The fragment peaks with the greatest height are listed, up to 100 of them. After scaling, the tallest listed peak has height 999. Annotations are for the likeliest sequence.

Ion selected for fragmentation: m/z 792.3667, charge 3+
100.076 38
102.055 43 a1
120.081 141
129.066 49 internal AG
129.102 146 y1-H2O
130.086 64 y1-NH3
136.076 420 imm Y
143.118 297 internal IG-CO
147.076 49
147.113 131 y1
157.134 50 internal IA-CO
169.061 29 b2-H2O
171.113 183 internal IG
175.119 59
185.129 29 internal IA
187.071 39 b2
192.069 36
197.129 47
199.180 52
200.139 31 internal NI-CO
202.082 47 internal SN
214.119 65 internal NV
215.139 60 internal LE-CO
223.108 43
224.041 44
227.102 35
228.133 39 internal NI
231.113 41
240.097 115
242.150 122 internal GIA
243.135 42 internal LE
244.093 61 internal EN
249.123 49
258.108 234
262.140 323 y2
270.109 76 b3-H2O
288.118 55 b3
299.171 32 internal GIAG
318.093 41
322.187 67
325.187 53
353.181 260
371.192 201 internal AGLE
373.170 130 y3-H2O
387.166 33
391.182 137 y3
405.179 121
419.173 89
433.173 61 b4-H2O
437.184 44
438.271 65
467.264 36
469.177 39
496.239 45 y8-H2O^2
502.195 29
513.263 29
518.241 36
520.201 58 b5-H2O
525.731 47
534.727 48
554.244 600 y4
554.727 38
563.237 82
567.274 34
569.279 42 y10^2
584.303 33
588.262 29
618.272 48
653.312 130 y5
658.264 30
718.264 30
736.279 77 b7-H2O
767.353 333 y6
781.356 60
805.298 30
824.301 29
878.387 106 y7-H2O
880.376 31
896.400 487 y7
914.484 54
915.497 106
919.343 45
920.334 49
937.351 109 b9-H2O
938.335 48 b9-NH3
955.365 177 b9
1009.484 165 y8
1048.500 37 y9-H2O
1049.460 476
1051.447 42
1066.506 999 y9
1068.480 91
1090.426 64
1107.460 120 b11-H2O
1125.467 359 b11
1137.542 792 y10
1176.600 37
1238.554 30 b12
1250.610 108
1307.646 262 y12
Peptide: EGTYSDTSNIGIAGLENVYEDK (0.99)
Mods: none
Chemical formula: C101H155N25O41
Theoretical neutral mass: 2374.0812 Da
Cleavages seen: 15 of 21
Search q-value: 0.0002
Organism: Bacillus subtilis

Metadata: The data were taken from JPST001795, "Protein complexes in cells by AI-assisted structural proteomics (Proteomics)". Species: Bacillus subtilis subsp. subtilis str. 168. In-cell crosslinking mass spectrometry (DSSO crosslinker) and co-fractionation mass spectrometry were combined to identify protein–protein interactions in Bacillus subtilis 168. The interactions were then modelled with AlphaFold-Multimer. A whole-cell label-free proteome of untreated cells was used to estimate protein abundance. Enzyme: trypsin. The instrument used was Q Exactive.